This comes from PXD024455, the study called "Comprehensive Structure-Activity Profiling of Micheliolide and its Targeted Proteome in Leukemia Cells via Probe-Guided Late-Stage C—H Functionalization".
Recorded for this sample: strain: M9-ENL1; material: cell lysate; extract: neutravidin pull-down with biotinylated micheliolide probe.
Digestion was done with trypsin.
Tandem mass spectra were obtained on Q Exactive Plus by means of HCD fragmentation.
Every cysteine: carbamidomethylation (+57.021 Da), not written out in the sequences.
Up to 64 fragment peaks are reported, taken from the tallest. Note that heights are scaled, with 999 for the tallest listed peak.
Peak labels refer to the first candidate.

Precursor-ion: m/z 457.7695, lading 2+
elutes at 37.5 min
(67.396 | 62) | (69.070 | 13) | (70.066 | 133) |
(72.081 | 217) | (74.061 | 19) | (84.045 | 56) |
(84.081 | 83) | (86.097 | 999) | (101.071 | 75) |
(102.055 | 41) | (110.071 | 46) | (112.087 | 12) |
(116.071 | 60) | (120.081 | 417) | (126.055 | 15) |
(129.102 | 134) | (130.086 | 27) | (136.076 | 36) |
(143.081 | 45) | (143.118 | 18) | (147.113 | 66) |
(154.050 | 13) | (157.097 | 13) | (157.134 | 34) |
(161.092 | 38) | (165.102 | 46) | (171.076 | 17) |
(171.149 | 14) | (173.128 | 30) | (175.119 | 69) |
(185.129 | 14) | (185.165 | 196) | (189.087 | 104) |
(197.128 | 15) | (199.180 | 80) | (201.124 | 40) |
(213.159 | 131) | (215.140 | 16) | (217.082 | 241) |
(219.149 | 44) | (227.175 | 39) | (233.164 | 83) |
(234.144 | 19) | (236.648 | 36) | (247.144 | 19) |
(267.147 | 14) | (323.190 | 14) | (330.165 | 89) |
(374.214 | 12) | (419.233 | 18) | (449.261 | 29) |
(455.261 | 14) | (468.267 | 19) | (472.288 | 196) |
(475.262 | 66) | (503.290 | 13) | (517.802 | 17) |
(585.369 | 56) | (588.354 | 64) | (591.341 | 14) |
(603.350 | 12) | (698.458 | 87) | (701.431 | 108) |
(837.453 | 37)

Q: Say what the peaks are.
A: y1 +R (175.119); y4 +PTV (472.288); y4++ (236.648); y5 +L (585.369); y6 +L (698.458); b2 +SE (217.082); b3 +L (330.165); y4-NH3 (455.261); a2 (189.087); precursor-NH3++ (449.261); int TV-CO (173.128); int LL-CO (199.180); int TV (201.124); int LL (227.175); immonium P (70.066); immonium V (72.081); immonium T (74.061); immonium E-H2O (84.045); immonium L/I (86.097); immonium E (102.055); immonium R-NH3 (112.087)

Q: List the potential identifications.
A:
#1 SELLPTVR	95%

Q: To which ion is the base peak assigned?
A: Ion: immonium L/I. m/z: 86.097. Corresponds to the immonium ion of leucine or isoleucine.